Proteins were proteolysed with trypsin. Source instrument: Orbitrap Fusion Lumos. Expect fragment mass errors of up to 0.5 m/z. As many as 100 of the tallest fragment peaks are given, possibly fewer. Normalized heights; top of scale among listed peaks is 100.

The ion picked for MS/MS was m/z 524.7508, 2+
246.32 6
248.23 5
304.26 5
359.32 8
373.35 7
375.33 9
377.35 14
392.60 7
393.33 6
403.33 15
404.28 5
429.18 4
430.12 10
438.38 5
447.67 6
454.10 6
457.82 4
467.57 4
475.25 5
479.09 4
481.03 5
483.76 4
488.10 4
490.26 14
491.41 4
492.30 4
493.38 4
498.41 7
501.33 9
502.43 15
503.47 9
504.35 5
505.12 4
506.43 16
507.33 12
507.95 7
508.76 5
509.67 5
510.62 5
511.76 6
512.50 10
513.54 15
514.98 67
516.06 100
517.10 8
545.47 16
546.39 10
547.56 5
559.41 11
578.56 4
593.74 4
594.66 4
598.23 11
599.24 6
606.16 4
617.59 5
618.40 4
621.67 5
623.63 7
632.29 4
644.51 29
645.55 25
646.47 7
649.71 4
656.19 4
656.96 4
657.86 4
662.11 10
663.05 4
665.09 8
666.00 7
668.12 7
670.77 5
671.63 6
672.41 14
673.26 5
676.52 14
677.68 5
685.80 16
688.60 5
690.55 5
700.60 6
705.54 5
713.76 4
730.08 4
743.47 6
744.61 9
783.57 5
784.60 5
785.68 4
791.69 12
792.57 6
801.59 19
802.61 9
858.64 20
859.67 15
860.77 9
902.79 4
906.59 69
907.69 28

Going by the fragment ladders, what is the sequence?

For the precursor at m/z 524.7508 in charge state 2+, the neutral mass is 1047.487 Da.

y ladder as read from the C-terminus, with water plus a proton (19.018) as the base:
y2 248.23: +229.21 = possibly D + N, or K/Q + T (order not shown)
y3 377.35: +129.12 = E
y5 676.52: +299.17 = possibly L/I + W (order not shown)
y7 906.59: +230.07 = possibly D + D, or E + T, or M + V (order not shown)
The gap from the last y ion to the whole peptide (MH+) is 141.90, which corresponds to maybe A + A

Here is the b series, read from the N-terminus and starting from a proton (1.007):
b? 373.35: +372.34 = maybe W + W
b? 559.41: +186.06 = W
b? 672.41: +113.00 = L/I
b? 801.59: +129.18 = E
Beyond the last b ion, up to the whole peptide (MH+, less water): 228.89 = possibly D + N, or K/Q + T (order not shown)

What the steps support is <gap 141.90><gap 230.07>WLE<gap 229.21>; they leave the rest open. Any L could be I.

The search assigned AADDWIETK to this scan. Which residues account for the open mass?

AA weighs 142.074, for the gap of 141.90.
DD weighs 230.054, for the gap of 230.07.
TK weighs 229.143, for the gap of 229.21.
Whole peptide: calculated 1047.487 Da, measured 1047.487.

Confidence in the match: 0.99
Ions assigned: 248.23 y2 | 377.35 y3 | 676.52 y5 | 906.59 y7 | 373.35 b4 | 559.41 b5 | 672.41 b6 | 801.59 b7 | 359.32 y3-H2O | 783.57 b7-H2O | 516.06 prec-H2O(2+) | 673.26 b6 13C | 677.68 y5 13C | 802.61 b7 13C | 907.69 y7 13C